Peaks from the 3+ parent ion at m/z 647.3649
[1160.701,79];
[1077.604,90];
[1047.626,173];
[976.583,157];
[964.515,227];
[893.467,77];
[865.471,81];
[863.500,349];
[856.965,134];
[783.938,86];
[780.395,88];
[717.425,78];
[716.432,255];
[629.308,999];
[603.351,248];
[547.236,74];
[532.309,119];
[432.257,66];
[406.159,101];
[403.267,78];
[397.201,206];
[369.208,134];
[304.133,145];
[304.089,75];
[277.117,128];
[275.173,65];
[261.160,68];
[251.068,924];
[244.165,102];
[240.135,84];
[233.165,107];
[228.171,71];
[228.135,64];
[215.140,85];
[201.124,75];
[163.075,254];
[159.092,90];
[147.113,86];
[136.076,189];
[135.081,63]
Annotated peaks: 147.113 y1; 228.171 b2; 275.173 y2; 403.267 y3; 406.159 FEE internal; 432.257 y7++; 532.309 y4; 603.351 y5; 716.432 y6; 780.395 b6; 856.965 y14++; 863.500 y7; 893.467 b7; 964.515 b8; 976.583 y8; 1047.626 y9; 1077.604 b9; 1160.701 y10
Peptide: VKFEEFLAIFLAEKQK
How sure: 0.99
Modifications: none
Molecular formula: C94H146N20O24
Explained intensity: 37%
Bond coverage: 11 of 15
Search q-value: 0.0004
Measured neutral mass: 1939.073 Da
Residues whose order the peaks leave open: V1-K2, F3-F6

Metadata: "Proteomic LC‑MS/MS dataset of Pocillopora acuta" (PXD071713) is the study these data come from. Organism of origin: Pocillopora acuta. Experimental condition: material: whole larvae (pool of 10); time: planula larva. The enzyme used for digestion was trypsin. Data were collected with HCD fragmentation on Q Exactive HF.